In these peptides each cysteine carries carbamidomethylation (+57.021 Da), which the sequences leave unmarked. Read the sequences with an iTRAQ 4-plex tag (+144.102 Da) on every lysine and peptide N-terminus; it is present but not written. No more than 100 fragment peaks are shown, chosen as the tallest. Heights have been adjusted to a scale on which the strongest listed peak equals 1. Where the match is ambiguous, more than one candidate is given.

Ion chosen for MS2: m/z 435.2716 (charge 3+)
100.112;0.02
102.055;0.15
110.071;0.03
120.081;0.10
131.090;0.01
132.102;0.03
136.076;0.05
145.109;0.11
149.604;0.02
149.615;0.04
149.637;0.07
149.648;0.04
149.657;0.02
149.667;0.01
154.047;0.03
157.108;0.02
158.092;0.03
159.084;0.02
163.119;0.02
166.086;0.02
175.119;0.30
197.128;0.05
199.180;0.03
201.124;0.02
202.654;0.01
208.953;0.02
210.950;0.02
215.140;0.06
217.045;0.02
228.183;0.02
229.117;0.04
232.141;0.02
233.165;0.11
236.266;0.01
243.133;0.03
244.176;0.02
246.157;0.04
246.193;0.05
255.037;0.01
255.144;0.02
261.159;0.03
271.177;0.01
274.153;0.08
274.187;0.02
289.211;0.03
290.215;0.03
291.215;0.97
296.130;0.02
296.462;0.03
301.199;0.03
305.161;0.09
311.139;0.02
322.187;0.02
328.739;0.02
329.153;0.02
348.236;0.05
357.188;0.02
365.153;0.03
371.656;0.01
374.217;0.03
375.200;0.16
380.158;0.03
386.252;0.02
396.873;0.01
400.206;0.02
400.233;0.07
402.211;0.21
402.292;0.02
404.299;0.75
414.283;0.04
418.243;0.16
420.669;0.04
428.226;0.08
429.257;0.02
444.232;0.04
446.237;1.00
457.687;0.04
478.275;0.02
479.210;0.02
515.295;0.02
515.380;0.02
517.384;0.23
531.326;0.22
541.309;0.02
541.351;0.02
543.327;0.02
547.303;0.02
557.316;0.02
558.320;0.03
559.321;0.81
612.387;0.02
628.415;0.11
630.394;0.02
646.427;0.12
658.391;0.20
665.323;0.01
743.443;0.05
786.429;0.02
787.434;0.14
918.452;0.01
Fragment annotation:
- 291.215: y1
- 404.299: y2
- 202.654: y2^2+
- 517.384: y3
- 646.427: y4
- 274.153: b1
- 375.200: b2
- 446.237: b3
- 559.321: b4
- 658.391: b5
- 787.434: b6
- 274.187: y1-NH3
- 628.415: y4-H2O
- 357.188: b2-H2O
- 428.226: b3-H2O
- 541.309: b4-H2O
- 246.157: a1
- 418.243: a3
- 531.326: a4
- 630.394: a5
- 201.124: int(VE-CO)
- 215.140: int(EL-CO)
- 229.117: int(VE)
- 243.133: int(EL)
- 102.055: E immonium
- 145.109: whole tag
Ranking:
1. Q(deam)TALVELLK: 0.99
Mods: deamidation on Q1
Elemental formula: C54[13C]6H106N12[15N]2O17
Error: -5.6 ppm
Matched intensity: 68%
Cleavages seen: 8 of 8
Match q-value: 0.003
Observed mass: 1302.793 Da
Stretches of unproven order: none

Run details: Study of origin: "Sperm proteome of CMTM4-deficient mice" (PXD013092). Organism(s): Mus musculus. The sample: material: sperm; itraq mix: Cmtm4 knockout and wild type. Proteolysis: trypsin. The peptides were measured on Q Exactive.